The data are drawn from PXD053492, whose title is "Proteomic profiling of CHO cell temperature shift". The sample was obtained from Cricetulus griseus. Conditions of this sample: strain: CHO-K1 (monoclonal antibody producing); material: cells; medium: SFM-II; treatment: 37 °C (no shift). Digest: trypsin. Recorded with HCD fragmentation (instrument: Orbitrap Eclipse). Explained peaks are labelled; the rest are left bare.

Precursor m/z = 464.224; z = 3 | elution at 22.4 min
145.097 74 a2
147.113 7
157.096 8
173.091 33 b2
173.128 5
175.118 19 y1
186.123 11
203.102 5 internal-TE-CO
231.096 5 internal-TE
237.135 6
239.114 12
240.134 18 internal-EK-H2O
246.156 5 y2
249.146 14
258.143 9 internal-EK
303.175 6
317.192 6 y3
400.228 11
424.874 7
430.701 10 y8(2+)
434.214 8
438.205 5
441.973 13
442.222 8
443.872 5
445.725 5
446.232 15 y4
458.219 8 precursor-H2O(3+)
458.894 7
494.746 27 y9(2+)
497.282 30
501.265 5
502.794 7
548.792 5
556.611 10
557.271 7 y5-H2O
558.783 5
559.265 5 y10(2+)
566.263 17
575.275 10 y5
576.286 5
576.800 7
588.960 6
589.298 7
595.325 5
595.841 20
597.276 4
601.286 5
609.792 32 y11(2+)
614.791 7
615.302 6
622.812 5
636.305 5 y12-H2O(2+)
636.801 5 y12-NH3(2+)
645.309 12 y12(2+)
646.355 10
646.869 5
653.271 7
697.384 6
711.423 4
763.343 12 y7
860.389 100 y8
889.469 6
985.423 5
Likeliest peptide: TATEKPGMEEAAR
Estimated probability: 99%
PTMs: none
Intensity explained: 56%
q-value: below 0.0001
Precursor neutral mass: 1389.650 Da
Residues the ladder does not order: G7-M8